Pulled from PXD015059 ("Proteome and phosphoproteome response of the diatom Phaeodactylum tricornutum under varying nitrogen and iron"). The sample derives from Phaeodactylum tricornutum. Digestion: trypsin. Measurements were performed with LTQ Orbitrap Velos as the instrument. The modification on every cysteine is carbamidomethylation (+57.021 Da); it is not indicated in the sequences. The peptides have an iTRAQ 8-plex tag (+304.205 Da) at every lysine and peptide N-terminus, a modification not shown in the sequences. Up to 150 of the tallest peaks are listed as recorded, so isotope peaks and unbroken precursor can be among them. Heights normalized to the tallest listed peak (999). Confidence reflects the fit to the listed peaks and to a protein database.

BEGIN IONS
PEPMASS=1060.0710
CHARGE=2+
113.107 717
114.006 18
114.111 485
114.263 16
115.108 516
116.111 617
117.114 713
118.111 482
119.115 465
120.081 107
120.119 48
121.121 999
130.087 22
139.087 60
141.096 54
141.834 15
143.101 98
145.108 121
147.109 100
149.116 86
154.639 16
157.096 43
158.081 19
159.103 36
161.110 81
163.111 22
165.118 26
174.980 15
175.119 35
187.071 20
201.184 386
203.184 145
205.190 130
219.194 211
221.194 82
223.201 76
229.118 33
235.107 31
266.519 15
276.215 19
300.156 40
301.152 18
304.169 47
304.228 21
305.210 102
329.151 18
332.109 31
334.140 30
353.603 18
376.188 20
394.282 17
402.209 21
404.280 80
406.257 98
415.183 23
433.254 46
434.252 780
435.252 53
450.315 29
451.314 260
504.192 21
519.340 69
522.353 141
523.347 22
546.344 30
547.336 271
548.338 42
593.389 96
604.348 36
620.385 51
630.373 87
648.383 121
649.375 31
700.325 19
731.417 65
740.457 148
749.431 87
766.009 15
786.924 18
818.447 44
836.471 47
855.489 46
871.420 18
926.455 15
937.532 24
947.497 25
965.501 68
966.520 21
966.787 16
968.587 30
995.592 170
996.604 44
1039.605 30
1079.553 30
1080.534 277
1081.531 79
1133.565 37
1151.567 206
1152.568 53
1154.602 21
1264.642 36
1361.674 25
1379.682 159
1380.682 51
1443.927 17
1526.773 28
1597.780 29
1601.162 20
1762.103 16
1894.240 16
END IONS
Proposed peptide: ELTTSQ[Deamidated]DALDFAAK (confidence 99%)
PTMs: deamidation on Q6; Formula: C79[13C]14H151N21[15N]2O32; Precursor error: -1.5 ppm; Matched intensity: 74%; Protein match: Carbamoyl phosphate synthase arginine-specific large chain (PHATRDRAFT_24195, B7GEG8); Protein positions: 1061-1074; Organism: Phaeodactylum tricornutum; Observed mass: 2118.127 Da
Annotated peaks: 113.107: reporter; 114.111: reporter; 115.108: reporter; 116.111: reporter; 117.114: reporter; 118.111: reporter; 119.115: reporter; 120.119: reporter; 121.121: reporter; 187.071: int DA; 229.118: int LD; 300.156: int DAL; 305.210: tag ion; 332.109: int SQ[Deamidated]D; 334.140: int DFA; 376.188: int LDF; 406.257: a_1; 415.183: int DALD; 434.252: b_1; 435.252: b_1 13C; 451.314: y_1; 519.340: a_2; 522.353: y_2; 547.336: b_2; 548.338: b_2 13C; 593.389: y_3; 620.385: a_3; 630.373: b_3-H2O; 648.383: b_3; 731.417: b_4-H2O; 740.457: y_4; 749.431: b_4; 818.447: b_5-H2O; 836.471: b_5; 855.489: y_5; 947.497: b_6-H2O; 965.501: b_6; 1039.605: y_7; 1080.534: b_7; 1081.531: b_7 13C; 1133.565: b_8-H2O; 1151.567: b_8; 1152.568: b_8 13C; 1264.642: b_9; 1361.674: b_10-H2O; 1379.682: b_10; 1380.682: b_10 13C; 1597.780: b_12